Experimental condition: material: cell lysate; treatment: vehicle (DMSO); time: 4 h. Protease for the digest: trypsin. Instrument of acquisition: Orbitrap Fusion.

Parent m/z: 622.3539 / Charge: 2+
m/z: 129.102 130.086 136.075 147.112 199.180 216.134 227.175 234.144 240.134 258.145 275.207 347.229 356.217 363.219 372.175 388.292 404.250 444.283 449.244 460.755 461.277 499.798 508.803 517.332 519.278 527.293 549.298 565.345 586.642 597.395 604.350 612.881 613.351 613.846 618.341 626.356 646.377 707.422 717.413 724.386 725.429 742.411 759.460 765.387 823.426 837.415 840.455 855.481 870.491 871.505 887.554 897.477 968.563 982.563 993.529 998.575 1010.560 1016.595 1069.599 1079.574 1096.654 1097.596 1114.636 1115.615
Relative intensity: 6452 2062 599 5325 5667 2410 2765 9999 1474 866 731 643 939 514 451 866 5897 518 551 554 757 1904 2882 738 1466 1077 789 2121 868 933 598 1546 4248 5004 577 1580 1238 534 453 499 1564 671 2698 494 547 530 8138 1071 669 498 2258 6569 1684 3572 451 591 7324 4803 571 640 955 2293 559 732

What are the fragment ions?
147.112 = y1; 234.144 = y2; 347.229 = y3; 404.250 = y4; 519.278 = y5; 618.341 = y6; 717.413 = y7; 527.293 = b4; 626.356 = b5; 725.429 = b6; 363.219 = b6^2+; 840.455 = b7; 897.477 = b8; 449.244 = b8^2+; 1010.560 = b9; 1097.596 = b10; 549.298 = b10^2+; 129.102 = y1-H2O; 130.086 = y1-NH3; 216.134 = y2-H2O; 707.422 = b6-H2O; 823.426 = b7-NH3; 993.529 = b9-NH3; 1079.574 = b10-H2O; 982.563 = a9; 1069.599 = a10; 613.351 = parent-H2O^2+; 240.134 = int(GIS-H2O); 258.145 = int(GIS); 613.846 = parent-H2O^2+ iso1

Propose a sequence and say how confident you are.
RLQEVVDGISK, 99%
Likely co-fragmented peptide: LIEKIEELKK (2+), giving 227.175 = b2; 275.207 = y2; 356.217 = b3; 388.292 = y3; 517.332 = y4; 597.395 = b5; 646.377 = y5; 759.460 = y6; 855.481 = b7; 887.554 = y7; 968.563 = b8; 1016.595 = y8; 1096.654 = b9